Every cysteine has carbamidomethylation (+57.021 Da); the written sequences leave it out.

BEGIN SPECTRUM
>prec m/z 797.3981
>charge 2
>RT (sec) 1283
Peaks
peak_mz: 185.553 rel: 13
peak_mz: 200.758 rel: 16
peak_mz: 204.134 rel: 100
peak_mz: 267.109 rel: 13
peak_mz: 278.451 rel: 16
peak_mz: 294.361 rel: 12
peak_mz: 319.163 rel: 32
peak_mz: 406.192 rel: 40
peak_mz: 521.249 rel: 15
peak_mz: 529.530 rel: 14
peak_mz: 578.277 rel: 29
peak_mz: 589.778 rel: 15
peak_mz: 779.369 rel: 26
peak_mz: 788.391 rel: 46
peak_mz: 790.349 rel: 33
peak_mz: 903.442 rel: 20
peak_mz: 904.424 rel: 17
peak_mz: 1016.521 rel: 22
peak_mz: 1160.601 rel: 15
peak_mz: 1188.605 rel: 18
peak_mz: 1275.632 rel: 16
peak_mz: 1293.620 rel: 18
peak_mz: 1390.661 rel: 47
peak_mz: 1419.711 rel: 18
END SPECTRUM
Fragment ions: 204.134 (y2); 319.163 (y3); 406.192 (y4); 521.249 (b4); 578.277 (y6); 788.391 (prec-H2O²⁺); 790.349 (b7); 903.442 (b8); 1016.521 (b9); 1160.601 (a11); 1188.605 (b11); 1275.632 (b12); 1390.661 (b13)
Candidate: NSYRPGDIITASN(+0.98)GK 99%
Modifications: deamidation on N13; Chemical formula: C67H108N20O25; Monoisotopic mass: 1592.7794 Da; Precursor mass error: +1.4 ppm; Bonds covered: 7 of 14; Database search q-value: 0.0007; Observed mass: 1592.782 Da; Order not fixed by the main ion series: N1-R4, P5-D7, T10-A11, G14-K15

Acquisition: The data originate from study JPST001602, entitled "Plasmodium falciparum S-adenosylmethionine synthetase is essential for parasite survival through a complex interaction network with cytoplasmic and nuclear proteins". Sample details: organism: Plasmodium falciparum; strain: NF54; extract: streptavidin pull-down of biotinylated proteins; method: nanoLC-MS/MS Orbitrap Exploris 480 DDA positive mode. The protein sample was treated with trypsin for digestion. For these spectra the fragmentation method was HCD.